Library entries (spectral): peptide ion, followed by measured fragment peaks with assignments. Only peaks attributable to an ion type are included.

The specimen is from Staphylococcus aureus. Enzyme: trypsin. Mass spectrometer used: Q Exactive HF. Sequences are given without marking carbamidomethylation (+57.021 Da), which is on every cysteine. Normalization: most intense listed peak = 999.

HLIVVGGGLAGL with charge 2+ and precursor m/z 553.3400
86.097 999 imm(L/I)
101.071 33 internal-AG-CO
110.072 162 imm(H)
129.066 58 internal-AG
132.102 268 y1
157.133 47 internal-LA-CO
171.113 84 y2-H2O
185.128 40 internal-LA
185.165 36 internal-IV-CO
189.123 296 y2
199.180 22 internal-LI-CO
213.160 20 internal-IV
223.155 101 a2
227.176 30 internal-LI
228.134 24 internal-GGL
242.150 55 y3-H2O
251.150 197 b2
260.160 36 y3
310.199 90 b6(2+)
338.710 55 b7(2+)
346.224 76 b3-H2O
364.234 138 b3
367.222 18 b8(2+)
463.303 130 b4
534.379 24 a5
562.370 80 b5
619.392 19 b6
705.441 39 a8
715.425 20 b8-H2O
733.435 336 b8
818.524 20 a9
846.519 47 b9
How sure: 99%

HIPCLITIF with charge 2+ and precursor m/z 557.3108
86.097 999 imm(L/I)
110.072 114 imm(H)
120.081 297 imm(F)
166.086 129 y1
187.144 187 internal-IT-CO
197.129 57 internal-IT-H2O
215.139 48 internal-IT
223.156 159 a2
230.096 22 internal-PC-CO
251.150 166 b2
254.621 29 b4(2+)
258.091 177 internal-PC
274.122 12 internal-CL
279.170 37 y2
311.164 13 b5(2+)
371.175 268 internal-IPC
387.204 13 internal-CLI
480.238 15 a4
484.259 72 internal-IPCL
508.234 140 b4
585.307 16 internal-PCLIT
593.323 29 a5
621.317 170 b5
734.398 22 b6
817.438 36 b7-H2O
835.450 17 b7
How sure: 99%